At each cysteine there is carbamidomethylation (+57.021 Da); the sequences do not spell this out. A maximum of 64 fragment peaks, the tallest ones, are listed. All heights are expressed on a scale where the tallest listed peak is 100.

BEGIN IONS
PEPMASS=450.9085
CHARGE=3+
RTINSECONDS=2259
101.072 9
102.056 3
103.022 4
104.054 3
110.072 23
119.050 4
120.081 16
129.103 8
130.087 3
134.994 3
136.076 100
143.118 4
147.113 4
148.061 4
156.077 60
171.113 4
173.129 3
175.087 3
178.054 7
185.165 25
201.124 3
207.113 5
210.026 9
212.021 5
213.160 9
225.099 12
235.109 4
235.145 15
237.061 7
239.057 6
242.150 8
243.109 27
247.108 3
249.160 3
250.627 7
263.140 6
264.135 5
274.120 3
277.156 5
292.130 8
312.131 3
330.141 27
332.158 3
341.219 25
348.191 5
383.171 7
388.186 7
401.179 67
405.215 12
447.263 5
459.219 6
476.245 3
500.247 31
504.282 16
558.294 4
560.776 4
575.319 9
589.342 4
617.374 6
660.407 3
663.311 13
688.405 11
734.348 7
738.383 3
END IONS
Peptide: VIQYLAYVASSH (confident, 99%)
Mass error: +4.2 ppm
Intensity explained: 80%
Neutral mass: 1349.704 Da
Residues whose order the peaks leave open: V1-I2
Fragment assignments:
mz,ion
156.077,y1
243.109,y2
330.141,y3
401.179,y4
500.247,y5
250.627,y5^2+
663.311,y6
332.158,y6^2+
734.348,y7
213.160,b2
341.219,b3
504.282,b4
688.405,b6
225.099,y2-H2O
312.131,y3-H2O
383.171,y4-H2O
560.776,y10-H2O^2+
185.165,a2
660.407,a6
143.118,int(VA-CO)
171.113,int(VA)
207.113,int(AY-CO)
235.109,int(AY)
235.145,int(YV-CO)
242.150,int(IQ)
249.160,int(YL-CO)
263.140,int(YV)
264.135,int(QY-CO)
277.156,int(YL)
292.130,int(QY)
348.191,int(YLA)
405.215,int(IQY)
447.263,int(LAYV)
101.072,Q immonium
110.072,H immonium
136.076,Y immonium

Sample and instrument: Material from Homo sapiens was analysed. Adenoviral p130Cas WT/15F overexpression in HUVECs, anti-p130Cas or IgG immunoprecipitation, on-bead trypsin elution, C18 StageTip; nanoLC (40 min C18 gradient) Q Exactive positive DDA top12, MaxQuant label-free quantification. Fragmented by HCD.